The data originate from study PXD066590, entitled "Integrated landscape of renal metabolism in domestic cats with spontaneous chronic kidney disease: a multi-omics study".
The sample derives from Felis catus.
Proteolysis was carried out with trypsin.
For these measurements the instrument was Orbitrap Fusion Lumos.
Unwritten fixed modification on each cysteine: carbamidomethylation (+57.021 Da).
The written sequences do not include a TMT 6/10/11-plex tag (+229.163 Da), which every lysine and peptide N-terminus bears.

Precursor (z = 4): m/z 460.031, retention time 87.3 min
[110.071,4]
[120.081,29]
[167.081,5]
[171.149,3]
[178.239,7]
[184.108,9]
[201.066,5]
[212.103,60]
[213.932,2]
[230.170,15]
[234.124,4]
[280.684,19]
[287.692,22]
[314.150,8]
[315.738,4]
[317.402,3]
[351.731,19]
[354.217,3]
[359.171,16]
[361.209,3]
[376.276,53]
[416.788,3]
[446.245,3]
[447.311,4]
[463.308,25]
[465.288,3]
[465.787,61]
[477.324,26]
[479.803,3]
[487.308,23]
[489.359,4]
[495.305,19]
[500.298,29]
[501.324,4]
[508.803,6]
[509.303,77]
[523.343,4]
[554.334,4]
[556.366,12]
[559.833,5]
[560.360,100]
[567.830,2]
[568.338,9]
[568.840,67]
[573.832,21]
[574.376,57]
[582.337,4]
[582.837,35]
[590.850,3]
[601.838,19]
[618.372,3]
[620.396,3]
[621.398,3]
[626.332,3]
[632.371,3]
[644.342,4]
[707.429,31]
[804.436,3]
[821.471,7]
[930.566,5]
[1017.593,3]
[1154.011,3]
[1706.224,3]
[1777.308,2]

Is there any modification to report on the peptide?
No modification to report.

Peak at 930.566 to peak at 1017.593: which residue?
A difference of 87.027 is observed; it matches serine (S), residue mass 87.032.

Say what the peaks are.
120.08 [immonium F]; 230.17 [tag ion]; 287.69 [y3 2+]; 351.73 [b2 2+]; 376.28 [y1]; 465.79 [b4 2+]; 477.32 [y2]; 500.30 [b5-H2O 2+]; 509.30 [b5 2+]; 556.37 [y3-H2O]; 568.34 [y8 2+]; 573.83 [b6-H2O 2+]; 574.38 [y3]; 582.84 [b6 2+]; 632.37 [b7 2+]; 930.57 [b4]; 1017.59 [b5]

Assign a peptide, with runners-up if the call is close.
KDIDSFVPTK (confidence 0.99)

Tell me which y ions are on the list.
y1, y2, y3 and y8.